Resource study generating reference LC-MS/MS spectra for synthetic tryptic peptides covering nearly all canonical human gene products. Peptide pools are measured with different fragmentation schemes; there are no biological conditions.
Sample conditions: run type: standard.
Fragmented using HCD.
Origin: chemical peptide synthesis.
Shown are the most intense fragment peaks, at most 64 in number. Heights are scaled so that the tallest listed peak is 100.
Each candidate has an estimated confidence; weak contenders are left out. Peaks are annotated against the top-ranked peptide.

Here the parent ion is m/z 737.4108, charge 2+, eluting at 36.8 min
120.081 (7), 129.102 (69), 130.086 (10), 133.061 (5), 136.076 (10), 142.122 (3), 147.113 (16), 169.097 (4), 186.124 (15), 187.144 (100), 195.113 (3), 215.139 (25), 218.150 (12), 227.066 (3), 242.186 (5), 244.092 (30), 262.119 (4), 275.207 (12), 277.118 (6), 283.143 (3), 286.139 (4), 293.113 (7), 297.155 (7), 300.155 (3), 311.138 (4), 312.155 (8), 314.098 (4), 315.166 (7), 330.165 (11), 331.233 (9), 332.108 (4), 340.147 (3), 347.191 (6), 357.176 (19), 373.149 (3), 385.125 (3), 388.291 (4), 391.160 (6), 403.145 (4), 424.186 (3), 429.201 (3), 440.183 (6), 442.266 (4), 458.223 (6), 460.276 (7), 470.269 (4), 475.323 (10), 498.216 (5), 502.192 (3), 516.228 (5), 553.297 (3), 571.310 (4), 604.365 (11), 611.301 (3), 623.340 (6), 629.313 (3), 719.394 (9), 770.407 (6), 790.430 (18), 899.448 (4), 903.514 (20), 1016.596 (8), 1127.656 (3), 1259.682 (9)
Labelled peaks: 147.113 y1+; 275.207 y2+; 388.291 y3+; 475.323 y4+; 604.365 y5+; 719.394 y6+; 790.430 y7+; 903.514 y8+; 1016.596 y9+; 1259.682 y11+; 215.139 b2+; 330.165 b3+; 458.223 b4+; 571.310 b5+; 129.102 y1-H2O+; 130.086 y1-NH3+; 312.155 b3-H2O+; 553.297 b5-H2O+; 187.144 a2+; 242.186 int(LK); 244.092 int(DQ); 300.155 int(LAD); 314.098 int(DES-H2O); 332.108 int(DES); 357.176 int(IDQ); 403.145 int(ADES)
Potential peptides:
#1 TIDQLLADESLKK - almost certain
Formula: C64H112N16O23 | Calculated mass: 1472.8086 Da | Bonds covered: 11 of 12 | Measured neutral mass: 1472.807 Da | Stretches of unproven order: T1-I2
Another precursor seems to contribute: GKENFEFYELAK, 2+, precursor 737.86. Ions: 186.124 b2+; 218.150 y2+; 315.166 b3+; 331.233 y3+; 460.276 y4+; 623.340 y5+; 770.407 y6+; 899.448 y7+